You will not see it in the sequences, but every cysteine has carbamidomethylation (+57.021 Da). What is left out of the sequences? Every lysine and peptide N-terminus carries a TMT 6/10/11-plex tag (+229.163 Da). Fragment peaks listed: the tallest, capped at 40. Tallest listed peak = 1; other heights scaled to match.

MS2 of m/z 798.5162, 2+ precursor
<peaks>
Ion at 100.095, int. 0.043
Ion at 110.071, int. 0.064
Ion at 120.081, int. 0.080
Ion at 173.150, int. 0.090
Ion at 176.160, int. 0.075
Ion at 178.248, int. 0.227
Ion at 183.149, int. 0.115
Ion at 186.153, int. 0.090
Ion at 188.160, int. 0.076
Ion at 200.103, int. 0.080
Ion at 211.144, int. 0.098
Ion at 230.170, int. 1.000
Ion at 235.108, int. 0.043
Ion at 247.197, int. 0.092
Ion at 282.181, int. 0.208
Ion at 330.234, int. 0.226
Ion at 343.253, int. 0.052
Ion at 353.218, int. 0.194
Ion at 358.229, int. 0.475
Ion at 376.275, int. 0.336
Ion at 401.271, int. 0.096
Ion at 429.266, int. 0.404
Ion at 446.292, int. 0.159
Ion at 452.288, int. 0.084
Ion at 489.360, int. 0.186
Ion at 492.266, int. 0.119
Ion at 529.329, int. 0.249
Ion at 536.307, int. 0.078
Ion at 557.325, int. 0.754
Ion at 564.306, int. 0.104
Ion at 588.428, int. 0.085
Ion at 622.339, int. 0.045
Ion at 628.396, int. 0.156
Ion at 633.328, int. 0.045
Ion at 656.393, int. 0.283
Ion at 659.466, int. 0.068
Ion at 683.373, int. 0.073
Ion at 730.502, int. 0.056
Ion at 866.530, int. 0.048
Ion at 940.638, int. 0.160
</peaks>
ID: QAQVPLAAVIK
Confidence: high, 99%
Other contenders: none in contention
PTMs: only the fixed ones | Mass error: +0.1 ppm | Bond coverage: 9 of 10 | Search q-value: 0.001 | Protein: Protein transport protein Sec24C (SEC24C, P53992) | Taxon: Homo sapiens | Stretches of unproven order: P5-L6
Interpreted peaks:
376.275 → y1 +K
489.360 → y2 +I
588.428 → y3 +V
659.466 → y4 +A
730.502 → y5 +A
940.638 → y7 +PL
358.229 → b1 +Q
429.266 → b2 +A
557.325 → b3 +Q
656.393 → b4 +V
866.530 → b6 +PL
330.234 → a1
401.271 → a2
529.329 → a3
628.396 → a4
183.149 → int. PL-CO
200.103 → int. AQ
211.144 → int. PL
282.181 → int. PLA
353.218 → int. PLAA
452.288 → int. PLAAV
230.170 → tag ion

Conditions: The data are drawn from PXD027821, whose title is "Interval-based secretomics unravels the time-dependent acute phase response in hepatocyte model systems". The sample is from Homo sapiens. Sample conditions: material: secretome (cell culture supernatant). Enzyme: trypsin. MS instrument: Q Exactive.